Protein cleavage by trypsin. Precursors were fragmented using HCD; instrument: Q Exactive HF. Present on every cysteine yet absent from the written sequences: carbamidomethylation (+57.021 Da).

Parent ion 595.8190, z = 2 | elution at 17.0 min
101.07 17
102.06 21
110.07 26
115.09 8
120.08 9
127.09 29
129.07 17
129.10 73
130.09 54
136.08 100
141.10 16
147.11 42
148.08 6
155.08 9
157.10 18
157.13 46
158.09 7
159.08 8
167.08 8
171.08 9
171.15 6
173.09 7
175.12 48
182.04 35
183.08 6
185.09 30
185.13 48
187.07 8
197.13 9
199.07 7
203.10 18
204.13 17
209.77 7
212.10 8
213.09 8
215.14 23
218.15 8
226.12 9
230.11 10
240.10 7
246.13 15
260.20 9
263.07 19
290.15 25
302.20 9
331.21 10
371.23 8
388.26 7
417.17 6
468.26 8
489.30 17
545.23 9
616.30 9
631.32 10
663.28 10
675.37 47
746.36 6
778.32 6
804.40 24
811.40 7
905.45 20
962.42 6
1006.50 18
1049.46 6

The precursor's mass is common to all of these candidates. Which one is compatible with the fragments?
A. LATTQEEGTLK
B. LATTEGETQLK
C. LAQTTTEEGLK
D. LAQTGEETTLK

LATTEGETQLK, candidate B. A count of matched b and y ions gives 6 for A, 9 for B, 4 for C and 4 for D.

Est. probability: 0.99
Identified fragments: imm. Q = 101.07; imm. E = 102.06; y1-H2O+ = 129.10; y1-NH3+ = 130.09; y1+ = 147.11; a2+ = 157.13; b2+ = 185.13; y2+ = 260.20; y3-NH3+ = 371.23; y3+ = 388.26; y4+ = 489.30; y6+ = 675.37; y7+ = 804.40; y8+ = 905.45; y9+ = 1006.50